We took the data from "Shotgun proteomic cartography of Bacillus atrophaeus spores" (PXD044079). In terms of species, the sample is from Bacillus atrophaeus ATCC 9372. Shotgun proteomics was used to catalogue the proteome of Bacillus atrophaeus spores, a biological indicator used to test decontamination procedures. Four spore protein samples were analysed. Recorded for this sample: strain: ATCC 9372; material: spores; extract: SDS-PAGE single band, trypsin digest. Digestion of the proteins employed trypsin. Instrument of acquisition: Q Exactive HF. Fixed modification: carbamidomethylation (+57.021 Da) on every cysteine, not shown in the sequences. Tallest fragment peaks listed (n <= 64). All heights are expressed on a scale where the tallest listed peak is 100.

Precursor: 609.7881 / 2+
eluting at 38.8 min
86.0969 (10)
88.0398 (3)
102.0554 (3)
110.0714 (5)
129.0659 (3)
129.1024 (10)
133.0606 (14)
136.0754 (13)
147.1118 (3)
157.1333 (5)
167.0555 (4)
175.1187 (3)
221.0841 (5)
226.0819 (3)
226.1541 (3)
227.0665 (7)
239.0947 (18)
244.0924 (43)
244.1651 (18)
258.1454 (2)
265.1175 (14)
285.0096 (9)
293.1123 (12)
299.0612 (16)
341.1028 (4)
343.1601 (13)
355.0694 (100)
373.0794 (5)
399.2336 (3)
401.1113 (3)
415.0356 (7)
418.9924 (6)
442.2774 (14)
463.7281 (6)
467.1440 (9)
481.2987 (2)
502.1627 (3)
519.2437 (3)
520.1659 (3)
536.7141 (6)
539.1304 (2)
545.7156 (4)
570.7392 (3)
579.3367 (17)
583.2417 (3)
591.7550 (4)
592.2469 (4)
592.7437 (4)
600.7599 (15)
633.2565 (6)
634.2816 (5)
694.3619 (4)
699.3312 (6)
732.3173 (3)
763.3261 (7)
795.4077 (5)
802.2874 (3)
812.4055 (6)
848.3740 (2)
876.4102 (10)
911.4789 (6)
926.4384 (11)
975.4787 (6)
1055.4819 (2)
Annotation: 86.0969 = imm. L/I, 88.0398 = a1+, 102.0554 = imm. E, 129.1024 = y1-H2O+, 147.1118 = y1+, 226.0819 = b2-H2O+, 226.1541 = y2-H2O+, 227.0665 = b2-NH3+, 244.0924 = b2+, 244.1651 = y2+, 343.1601 = b3+, 634.2816 = y6+, 699.3312 = y7-CH4SO+, 763.3261 = y7+, 876.4102 = y8+, 911.4789 = y9-CH4SO+, 975.4787 = y9+
Putative IDs: {"DQVIEAM(ox)GDPK": "99%"}
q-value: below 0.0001 | From protein: 6-phospho-beta-glucosidase (BATR1942_17235, A0ABM5M2X5) | Residues: 218-228 | Species: Bacillus atrophaeus | Measured neutral mass: 1217.562 Da | Stretches of unproven order: D1-Q2, A6-D9